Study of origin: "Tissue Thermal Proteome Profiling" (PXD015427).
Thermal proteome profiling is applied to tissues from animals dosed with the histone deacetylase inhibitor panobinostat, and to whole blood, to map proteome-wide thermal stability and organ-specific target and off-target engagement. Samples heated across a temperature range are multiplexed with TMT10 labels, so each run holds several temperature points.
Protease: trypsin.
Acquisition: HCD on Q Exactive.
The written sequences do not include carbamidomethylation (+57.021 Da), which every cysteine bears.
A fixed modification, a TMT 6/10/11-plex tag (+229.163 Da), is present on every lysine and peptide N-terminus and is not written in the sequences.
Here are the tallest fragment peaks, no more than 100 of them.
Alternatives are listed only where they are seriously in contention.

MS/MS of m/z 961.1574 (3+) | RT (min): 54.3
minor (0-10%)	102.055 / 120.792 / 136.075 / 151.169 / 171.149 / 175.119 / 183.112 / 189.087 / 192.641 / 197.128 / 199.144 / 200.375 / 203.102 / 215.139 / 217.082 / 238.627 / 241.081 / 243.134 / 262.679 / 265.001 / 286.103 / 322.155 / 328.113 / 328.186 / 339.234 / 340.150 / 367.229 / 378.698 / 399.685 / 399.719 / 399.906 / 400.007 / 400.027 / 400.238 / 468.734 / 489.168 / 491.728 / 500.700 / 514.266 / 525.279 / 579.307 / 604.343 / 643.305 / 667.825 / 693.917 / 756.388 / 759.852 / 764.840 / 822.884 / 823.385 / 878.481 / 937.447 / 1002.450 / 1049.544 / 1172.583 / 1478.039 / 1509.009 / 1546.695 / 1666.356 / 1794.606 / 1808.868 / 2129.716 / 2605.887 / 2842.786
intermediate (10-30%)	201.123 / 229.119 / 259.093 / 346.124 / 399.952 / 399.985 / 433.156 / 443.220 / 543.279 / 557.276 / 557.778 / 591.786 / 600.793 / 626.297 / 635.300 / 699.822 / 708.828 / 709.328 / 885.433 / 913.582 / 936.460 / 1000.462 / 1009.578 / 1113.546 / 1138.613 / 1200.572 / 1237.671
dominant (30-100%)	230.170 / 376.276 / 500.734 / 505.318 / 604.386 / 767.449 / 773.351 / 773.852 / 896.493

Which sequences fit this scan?
HM[Oxidation]ELEDISSEEVVELEYVEK (confident, 99%)

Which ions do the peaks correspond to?
Imm-E = 102.06 | Imm-Y = 136.08 | int VV-CO = 171.15 | int IS-H2O = 183.11 | int SE-CO = 189.09 | int VV = 199.14 | int IS = 201.12 | int EL-CO = 215.14 | int SE = 217.08 | int DI = 229.12 | whole tag = 230.17 | int EE-H2O = 241.08 | int EL = 243.13 | int EE = 259.09 | b3++ = 322.16 | int SEE-H2O = 328.11 | int EVV = 328.19 | a1 = 339.23 | int SEE = 346.12 | b1 = 367.23 | y1 = 376.28 | b4++ = 378.70 | int SSEE = 433.16 | b5++ = 443.22 | b6-H2O++ = 491.73 | b6++ = 500.73 | y2 = 505.32 | b2 = 514.27 | b7++ = 557.28 | b7++ isotope = 557.78 | b3-CH4SO = 579.31 | b8-H2O++ = 591.79 | b8++ = 600.79 | y3 = 604.39 | b9-H2O++ = 635.30 | b3 = 643.31 | b10-H2O++ = 699.82 | b10++ = 708.83 | b10++ isotope = 709.33 | b4 = 756.39 | y4 = 767.45 | b11++ = 773.35 | b11++ isotope = 773.85 | b12++ = 822.88 | y5-H2O = 878.48 | b5 = 885.43 | y5 = 896.49 | b6-CH4SO = 936.46 | b6 = 1000.46 | y6 = 1009.58 | b7-CH4SO = 1049.54 | b7 = 1113.55 | y7 = 1138.61 | a8 = 1172.58 | b8 = 1200.57 | b14-CH4SO = 1808.87

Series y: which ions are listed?
y1, y2, y3, y4, y5, y6 and y7.

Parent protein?
Ribosome biogenesis protein WDR12 (Wdr12, P61480), residues 69 to 88.

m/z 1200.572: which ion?
m/z 1200.572: b8, the first 8 residues (HMELEDIS), charge 1+.